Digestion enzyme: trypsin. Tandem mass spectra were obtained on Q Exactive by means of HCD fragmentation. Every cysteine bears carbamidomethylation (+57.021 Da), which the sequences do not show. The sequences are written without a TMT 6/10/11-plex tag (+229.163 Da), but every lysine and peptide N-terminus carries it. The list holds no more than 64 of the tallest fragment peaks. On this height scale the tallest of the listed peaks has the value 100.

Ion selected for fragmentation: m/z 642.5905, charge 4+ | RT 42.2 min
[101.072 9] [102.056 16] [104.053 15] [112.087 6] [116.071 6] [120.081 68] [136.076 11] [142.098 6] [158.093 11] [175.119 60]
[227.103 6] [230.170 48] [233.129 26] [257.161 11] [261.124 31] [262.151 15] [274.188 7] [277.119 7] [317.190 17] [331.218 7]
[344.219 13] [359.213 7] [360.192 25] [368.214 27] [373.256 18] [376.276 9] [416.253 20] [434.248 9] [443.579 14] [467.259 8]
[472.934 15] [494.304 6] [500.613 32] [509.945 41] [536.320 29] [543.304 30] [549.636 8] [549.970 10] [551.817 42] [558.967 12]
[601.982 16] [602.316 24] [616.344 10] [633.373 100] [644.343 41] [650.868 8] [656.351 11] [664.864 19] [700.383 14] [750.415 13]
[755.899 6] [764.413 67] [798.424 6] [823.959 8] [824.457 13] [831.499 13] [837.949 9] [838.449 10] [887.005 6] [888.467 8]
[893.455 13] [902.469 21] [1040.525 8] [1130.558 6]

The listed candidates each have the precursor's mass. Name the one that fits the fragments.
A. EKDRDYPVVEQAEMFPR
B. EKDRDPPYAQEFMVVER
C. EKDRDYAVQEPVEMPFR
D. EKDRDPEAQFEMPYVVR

Answer: D

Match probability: 0.99
Peak assignments:
101.072 Imm-Q
102.056 Imm-E
104.053 Imm-M
112.087 Imm-R-NH3
120.081 Imm-F
136.076 Imm-Y
158.093 y1-NH3
175.119 y1
227.103 internal-PE
230.170 cleaved tag
233.129 internal-PY-CO
257.161 y2-NH3
261.124 internal-PY
274.188 y2
277.119 internal-FE
317.190 y5++
331.218 a1
359.213 b1
360.192 internal-PYV
368.214 b5+++
373.256 y3
416.253 b3++
443.579 b7+++
467.259 b8+++
494.304 b4++
509.945 b9+++
536.320 y4
543.304 b5-NH3++
551.817 b5++
558.967 b10+++
601.982 b11+++
602.316 b11+++ 13C
616.344 y5-NH3
633.373 y5
656.351 b7-NH3++
664.864 b7++
700.383 b8++
755.899 b9-NH3++
764.413 y6
831.499 b3
837.949 b10++
838.449 b10++ 13C
893.455 y7
902.469 b11++
1040.525 y8